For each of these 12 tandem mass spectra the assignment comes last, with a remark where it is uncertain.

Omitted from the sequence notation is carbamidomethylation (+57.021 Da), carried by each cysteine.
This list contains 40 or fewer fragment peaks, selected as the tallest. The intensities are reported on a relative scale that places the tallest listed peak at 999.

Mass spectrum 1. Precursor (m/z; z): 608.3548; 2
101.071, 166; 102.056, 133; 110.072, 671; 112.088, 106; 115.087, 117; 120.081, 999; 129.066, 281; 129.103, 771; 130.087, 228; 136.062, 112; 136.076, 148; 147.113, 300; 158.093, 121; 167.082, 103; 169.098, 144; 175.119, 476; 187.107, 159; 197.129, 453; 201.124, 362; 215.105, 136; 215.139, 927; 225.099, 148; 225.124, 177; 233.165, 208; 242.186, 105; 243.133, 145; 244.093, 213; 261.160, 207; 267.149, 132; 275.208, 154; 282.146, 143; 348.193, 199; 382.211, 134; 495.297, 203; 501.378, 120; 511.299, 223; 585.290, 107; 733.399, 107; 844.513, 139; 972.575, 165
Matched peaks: -
Candidate: not identified
Observed mass: 1214.695 Da

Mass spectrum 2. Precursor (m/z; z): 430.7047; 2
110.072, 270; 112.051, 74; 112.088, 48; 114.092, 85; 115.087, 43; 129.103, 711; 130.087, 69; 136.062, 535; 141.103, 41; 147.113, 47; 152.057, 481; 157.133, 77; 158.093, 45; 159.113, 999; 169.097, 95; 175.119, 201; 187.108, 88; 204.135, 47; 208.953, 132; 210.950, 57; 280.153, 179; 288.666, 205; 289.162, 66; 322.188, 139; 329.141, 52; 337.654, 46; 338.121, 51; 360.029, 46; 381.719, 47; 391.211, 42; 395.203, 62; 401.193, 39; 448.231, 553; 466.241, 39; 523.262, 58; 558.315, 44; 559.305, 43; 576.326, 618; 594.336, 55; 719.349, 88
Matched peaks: 175.12 -> y1 +R, 322.19 -> y2 +F, 337.65 -> y5^2 +KGS(+79.97), 187.11 -> b2 +SV, 158.09 -> y1-NH3, 391.21 -> y3-H3PO4, 448.23 -> y4-H3PO4, 576.33 -> y5-H3PO4, 288.67 -> y5-H3PO4^2, 329.14 -> y5-NH3^2, 169.10 -> b2-H2O, 159.11 -> a2, 381.72 -> prec-H3PO4^2, 112.09 -> immonium R-NH3
Candidate: SVKGS(+79.97)FR
Chance of being right: 95%
Formula: C34H58N11O13P
Theoretical neutral mass: 859.3953 Da
Observed mass: 859.395 Da

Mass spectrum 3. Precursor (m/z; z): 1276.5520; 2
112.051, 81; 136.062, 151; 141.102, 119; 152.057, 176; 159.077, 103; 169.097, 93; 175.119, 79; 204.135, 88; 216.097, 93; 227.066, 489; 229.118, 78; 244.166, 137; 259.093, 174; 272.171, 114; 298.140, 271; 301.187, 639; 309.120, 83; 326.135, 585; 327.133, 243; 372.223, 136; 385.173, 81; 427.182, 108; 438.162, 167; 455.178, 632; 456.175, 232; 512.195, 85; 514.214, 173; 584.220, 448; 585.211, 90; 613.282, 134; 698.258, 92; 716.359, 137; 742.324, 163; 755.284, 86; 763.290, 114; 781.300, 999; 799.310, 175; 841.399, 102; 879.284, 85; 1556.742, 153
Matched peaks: -
Candidate: not identified
Observed mass: 2551.089 Da

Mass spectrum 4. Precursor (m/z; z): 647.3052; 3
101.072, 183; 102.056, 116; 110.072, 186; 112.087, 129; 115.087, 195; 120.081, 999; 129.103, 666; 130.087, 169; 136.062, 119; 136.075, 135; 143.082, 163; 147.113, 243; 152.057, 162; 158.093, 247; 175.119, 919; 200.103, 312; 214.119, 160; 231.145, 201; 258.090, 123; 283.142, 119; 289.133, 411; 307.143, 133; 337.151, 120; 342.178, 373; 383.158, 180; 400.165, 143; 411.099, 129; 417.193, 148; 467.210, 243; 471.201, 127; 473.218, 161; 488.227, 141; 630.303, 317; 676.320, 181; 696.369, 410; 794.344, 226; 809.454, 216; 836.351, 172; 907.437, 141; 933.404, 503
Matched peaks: -
Candidate: no confident match
Observed mass: 1938.894 Da

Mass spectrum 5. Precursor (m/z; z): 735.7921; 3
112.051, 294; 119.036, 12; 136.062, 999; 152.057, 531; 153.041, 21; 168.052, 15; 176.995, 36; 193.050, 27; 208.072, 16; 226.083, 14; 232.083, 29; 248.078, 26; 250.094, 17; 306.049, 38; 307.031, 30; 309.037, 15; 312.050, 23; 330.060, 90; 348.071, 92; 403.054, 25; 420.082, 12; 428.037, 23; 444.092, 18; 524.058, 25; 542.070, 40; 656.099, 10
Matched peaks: -
Candidate: no reliable match
Observed mass: 2204.354 Da

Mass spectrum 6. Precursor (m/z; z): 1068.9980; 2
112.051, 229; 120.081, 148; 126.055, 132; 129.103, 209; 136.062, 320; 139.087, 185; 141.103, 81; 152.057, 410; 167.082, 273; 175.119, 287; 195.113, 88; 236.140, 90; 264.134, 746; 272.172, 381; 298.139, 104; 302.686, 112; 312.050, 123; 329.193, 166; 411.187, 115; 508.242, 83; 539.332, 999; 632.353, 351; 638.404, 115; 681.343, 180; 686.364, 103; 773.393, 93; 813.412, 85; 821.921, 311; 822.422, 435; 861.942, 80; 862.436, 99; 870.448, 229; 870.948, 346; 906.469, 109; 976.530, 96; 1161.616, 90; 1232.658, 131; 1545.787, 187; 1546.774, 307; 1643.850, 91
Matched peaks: -
Candidate: no confident match
Observed mass: 2135.981 Da

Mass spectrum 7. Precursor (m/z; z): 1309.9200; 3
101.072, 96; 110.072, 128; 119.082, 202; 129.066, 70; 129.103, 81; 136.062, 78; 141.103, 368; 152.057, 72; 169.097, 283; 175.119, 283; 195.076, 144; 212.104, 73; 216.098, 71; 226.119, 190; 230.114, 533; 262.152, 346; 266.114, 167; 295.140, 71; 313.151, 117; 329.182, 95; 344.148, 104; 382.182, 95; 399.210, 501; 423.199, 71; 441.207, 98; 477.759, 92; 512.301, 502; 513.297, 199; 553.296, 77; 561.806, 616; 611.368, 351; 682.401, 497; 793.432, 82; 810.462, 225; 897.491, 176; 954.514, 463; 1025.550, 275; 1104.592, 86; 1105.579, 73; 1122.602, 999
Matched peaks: -
Candidate: no reliable match
Observed mass: 3926.738 Da

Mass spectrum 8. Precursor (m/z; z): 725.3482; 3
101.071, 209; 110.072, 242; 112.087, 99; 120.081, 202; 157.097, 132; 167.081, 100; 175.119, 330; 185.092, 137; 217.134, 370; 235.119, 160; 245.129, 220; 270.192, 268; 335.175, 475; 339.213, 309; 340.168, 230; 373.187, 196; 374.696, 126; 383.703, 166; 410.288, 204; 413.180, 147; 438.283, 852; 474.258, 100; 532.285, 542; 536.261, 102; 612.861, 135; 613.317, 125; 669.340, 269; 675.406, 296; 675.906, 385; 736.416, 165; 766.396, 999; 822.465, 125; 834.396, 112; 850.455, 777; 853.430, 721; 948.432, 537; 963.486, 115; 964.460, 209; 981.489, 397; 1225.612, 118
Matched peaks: 175.12 -> y1 +R, 532.29 -> y5, 669.34 -> y6 +H, 335.18 -> y6^2, 766.40 -> y7 +P, 383.70 -> y7^2, 853.43 -> y8 +S, 981.49 -> y9 +Q, 1225.61 -> y11 +PF, 270.19 -> b2 +RL, 536.26 -> b4 +S(+79.97)V, 834.40 -> b8, 948.43 -> b9 +N, 374.70 -> y7-H2O^2, 963.49 -> y9-H2O, 964.46 -> y9-NH3, 339.21 -> b3-H3PO4, 438.28 -> b4-H3PO4, 736.42 -> b8-H3PO4, 850.46 -> b9-H3PO4, 474.26 -> b10-H3PO4^2, 157.10 -> int PS-CO, 167.08 -> int PS-H2O, 185.09 -> int PS, 217.13 -> int PF-CO, 235.12 -> int PH, 245.13 -> int PF, 373.19 -> int PFQ, 413.18 -> int PSGGN, 101.07 -> immonium Q, 110.07 -> immonium H, 112.09 -> immonium R-NH3, 120.08 -> immonium F
Candidate: RLS(+79.97)VPSGGNPFQSPHGSNVR with an M+1 precursor
Chance of being right: 90%
Formula: C89H142N31O31P
Theoretical neutral mass: 2172.0226 Da
Observed mass: 2173.023 Da (M+1 peak)

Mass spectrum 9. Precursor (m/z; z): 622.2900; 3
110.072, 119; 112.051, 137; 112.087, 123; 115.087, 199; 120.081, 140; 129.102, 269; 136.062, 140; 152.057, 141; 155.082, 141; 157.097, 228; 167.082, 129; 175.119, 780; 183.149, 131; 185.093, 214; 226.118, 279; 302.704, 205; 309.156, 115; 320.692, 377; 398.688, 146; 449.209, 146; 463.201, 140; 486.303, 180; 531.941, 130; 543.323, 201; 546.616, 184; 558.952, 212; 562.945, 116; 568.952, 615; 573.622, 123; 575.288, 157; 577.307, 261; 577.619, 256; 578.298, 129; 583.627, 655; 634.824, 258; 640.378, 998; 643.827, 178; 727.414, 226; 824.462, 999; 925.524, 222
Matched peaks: -
Candidate: no reliable match
Observed mass: 1863.848 Da

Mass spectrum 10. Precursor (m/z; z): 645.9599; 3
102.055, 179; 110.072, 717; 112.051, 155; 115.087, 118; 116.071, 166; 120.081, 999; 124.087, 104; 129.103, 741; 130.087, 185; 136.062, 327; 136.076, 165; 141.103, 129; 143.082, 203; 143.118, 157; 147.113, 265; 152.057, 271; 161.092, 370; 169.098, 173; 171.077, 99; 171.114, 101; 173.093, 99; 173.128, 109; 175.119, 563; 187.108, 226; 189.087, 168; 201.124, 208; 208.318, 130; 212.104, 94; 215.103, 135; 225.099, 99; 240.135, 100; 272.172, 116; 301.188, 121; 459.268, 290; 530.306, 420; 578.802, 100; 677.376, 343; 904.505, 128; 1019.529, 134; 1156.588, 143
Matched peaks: -
Candidate: none found
Observed mass: 1934.858 Da

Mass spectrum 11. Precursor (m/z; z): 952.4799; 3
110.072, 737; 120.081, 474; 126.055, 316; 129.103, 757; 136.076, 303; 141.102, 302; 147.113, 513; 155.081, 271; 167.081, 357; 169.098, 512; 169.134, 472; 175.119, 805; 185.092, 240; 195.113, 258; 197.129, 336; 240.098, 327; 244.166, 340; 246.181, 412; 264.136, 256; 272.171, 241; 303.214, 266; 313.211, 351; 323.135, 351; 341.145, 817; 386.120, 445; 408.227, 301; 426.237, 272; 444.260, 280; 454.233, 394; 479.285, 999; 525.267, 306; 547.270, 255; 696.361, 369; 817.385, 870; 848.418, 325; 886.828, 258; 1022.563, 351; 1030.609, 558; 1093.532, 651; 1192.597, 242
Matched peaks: -
Candidate: unassigned
Observed mass: 2854.418 Da

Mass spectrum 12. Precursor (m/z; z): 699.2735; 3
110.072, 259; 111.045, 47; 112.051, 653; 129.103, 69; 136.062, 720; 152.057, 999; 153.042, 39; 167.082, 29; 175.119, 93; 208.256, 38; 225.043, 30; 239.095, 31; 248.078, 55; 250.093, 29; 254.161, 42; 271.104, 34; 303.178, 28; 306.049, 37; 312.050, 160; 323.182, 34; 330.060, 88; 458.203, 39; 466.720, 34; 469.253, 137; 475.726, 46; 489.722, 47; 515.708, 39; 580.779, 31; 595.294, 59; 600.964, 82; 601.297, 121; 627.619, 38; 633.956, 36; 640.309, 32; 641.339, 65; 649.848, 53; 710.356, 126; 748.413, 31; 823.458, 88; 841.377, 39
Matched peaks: -
Candidate: unknown
Observed mass: 2094.799 Da

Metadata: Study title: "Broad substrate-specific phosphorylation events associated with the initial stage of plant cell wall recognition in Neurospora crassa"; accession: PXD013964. The analysed material came from Neurospora crassa. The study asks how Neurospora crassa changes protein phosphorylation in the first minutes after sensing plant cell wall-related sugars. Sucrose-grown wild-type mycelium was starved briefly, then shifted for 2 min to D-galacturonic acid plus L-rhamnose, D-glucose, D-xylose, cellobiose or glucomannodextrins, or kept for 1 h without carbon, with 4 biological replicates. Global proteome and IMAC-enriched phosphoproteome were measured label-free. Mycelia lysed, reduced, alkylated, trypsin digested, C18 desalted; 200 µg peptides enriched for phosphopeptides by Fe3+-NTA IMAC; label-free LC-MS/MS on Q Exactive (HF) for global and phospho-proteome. Digestion: trypsin.